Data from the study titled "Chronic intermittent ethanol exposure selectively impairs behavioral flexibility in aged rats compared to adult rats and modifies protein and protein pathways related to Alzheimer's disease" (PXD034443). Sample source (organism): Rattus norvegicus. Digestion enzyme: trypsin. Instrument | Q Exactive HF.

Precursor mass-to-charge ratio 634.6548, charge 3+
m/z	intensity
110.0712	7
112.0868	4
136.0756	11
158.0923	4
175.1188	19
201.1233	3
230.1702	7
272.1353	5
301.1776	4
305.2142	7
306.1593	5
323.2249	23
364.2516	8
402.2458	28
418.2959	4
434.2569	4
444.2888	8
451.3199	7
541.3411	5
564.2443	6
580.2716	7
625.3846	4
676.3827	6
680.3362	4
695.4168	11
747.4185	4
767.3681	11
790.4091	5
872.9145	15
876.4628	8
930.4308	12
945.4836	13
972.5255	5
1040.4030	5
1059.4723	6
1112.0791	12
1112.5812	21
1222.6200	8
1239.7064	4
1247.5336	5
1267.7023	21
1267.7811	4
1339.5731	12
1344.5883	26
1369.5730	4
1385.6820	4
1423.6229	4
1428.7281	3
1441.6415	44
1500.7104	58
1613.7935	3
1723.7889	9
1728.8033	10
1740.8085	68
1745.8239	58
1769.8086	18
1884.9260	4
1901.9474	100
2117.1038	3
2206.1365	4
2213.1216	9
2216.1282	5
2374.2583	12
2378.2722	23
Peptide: (+304.21)-RPPGMEYSYDINR
Confidence: 0.99
Mods: a TMTpro tag on the N-terminus; Monoisotopic mass: 1900.9426 Da; Error: -0.0 ppm; Backbone bonds with an ion: 11 of 12
Fragment assignments:
110.0712	7	n/a
112.0868	4	imm R-NH3
136.0756	11	imm Y
158.0923	4	y1-NH3
175.1188	19	y1
201.1233	3	n/a
230.1702	7	n/a
272.1353	5	y2-NH3
301.1776	4	n/a
305.2142	7	whole tag
306.1593	5	n/a
323.2249	23	n/a
364.2516	8	n/a
402.2458	28	y3
418.2959	4	n/a
434.2569	4	n/a
444.2888	8	n/a
451.3199	7	n/a
541.3411	5	b2-NH3
564.2443	6	n/a
580.2716	7	n/a
625.3846	4	n/a
676.3827	6	n/a
680.3362	4	y5
695.4168	11	b4-NH3
747.4185	4	n/a
767.3681	11	y6
790.4091	5	n/a
872.9145	15	n/a
876.4628	8	n/a
930.4308	12	y7
945.4836	13	n/a
972.5255	5	b6
1040.4030	5	n/a
1059.4723	6	y8
1112.0791	12	n/a
1112.5812	21	n/a
1222.6200	8	b8
1239.7064	4	n/a
1247.5336	5	y10
1267.7023	21	n/a
1267.7811	4	n/a
1339.5731	12	n/a
1344.5883	26	y11
1369.5730	4	n/a
1385.6820	4	b9
1423.6229	4	y12-H2O
1428.7281	3	n/a
1441.6415	44	y12
1500.7104	58	b10
1613.7935	3	b11
1723.7889	9	n/a
1728.8033	10	n/a
1740.8085	68	n/a
1745.8239	58	n/a
1769.8086	18	n/a
1884.9260	4	n/a
1901.9474	100	precursor
2117.1038	3	n/a
2206.1365	4	n/a
2213.1216	9	n/a
2216.1282	5	n/a
2374.2583	12	n/a
2378.2722	23	n/a